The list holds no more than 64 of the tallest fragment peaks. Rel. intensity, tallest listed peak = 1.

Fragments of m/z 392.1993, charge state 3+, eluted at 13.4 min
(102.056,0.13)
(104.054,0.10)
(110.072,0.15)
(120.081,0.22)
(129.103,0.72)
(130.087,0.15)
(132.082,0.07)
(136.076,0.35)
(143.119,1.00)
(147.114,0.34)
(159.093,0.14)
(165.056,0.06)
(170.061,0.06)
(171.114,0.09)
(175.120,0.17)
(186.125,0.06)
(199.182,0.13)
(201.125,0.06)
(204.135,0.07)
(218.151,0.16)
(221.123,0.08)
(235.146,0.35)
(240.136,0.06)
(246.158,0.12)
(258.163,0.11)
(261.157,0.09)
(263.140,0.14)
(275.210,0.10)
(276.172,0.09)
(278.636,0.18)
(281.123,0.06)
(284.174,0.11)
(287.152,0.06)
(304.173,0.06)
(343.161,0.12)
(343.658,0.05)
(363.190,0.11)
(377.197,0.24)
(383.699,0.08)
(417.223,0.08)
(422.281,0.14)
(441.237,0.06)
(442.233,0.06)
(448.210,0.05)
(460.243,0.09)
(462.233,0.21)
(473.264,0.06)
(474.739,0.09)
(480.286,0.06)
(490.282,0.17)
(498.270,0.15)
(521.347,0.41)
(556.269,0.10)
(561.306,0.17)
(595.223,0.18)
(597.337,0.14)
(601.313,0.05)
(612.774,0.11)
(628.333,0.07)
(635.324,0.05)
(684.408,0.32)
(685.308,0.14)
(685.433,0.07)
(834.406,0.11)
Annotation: 175.120 y1 +R; 246.158 y2 +A; 377.197 y3 +M; 490.282 y4 +L; 304.173 b2 +FR; 441.237 b3 +H; 221.123 b3(2+); 556.269 b4 +D; 278.636 b4(2+); 685.308 b5 +E; 343.161 b5(2+); 601.313 y5-18; 287.152 b2-17; 102.056 imm E; 104.054 imm M; 110.072 imm H; 120.081 imm F
Suggested sequence: FRHDELMAR
Confidence: 99%
Theoretical neutral mass: 1173.5713 Da
Precursor error: +4.0 ppm
Share of listed intensity explained: 23%
From protein: Uncharacterized protein (C3Y92_20305, A0A4P6HRW7)
Location: 474-482
Measured neutral mass: 1173.576 Da

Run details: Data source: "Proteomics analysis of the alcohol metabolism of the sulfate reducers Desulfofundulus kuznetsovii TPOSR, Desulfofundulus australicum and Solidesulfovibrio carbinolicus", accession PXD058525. Digestion enzyme: trypsin. Precursors were fragmented using HCD; instrument: Orbitrap Exploris 480.